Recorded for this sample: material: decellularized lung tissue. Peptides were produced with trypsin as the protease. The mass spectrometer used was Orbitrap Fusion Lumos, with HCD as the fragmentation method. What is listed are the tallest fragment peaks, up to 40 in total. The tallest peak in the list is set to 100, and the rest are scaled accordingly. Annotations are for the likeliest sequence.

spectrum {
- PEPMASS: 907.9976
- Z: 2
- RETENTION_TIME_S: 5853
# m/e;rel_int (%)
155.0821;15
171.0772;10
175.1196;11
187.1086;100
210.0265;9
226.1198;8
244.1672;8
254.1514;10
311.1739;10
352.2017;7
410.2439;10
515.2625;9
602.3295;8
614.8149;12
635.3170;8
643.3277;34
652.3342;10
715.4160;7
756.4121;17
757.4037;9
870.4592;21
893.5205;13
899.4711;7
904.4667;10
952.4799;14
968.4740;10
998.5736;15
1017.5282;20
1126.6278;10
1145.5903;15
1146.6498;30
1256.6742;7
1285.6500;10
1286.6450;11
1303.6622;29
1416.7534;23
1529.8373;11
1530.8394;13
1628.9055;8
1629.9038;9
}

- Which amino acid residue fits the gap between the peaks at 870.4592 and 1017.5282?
  The distance between the peaks is 147.0690, which fits the residue mass of phenylalanine (F), 147.0684.

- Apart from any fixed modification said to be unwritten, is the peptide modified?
  None to report.

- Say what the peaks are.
  187.1086 is y2; 352.2017 is b3; 515.2625 is b4; 643.3277 is b5; 756.4121 is b6; 870.4592 is b7; 1017.5282 is b8; 1145.5903 is b9; 1303.6622 is b11; 652.3342 is b11++; 1416.7534 is b12; 1529.8373 is b13; 1628.9055 is b14; 614.8149 is b10-H2O++; 1285.6500 is b11-H2O; 1286.6450 is b11-NH3; 1530.8394 is b13 13C; 1629.9038 is b14 13C

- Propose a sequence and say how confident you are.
  1. ITHYQLNFQTGLLVPA [0.99]

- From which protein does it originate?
  Fibulin-2 (FBLN2, P98095), residues 1086 to 1101.

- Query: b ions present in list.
  b3, b4, b5, b6, b7, b8, b9, b11, b12, b13 and b14.

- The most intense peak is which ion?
  At m/z 187.1086: y2, corresponding to the last 2 residues (PA), charge 1+.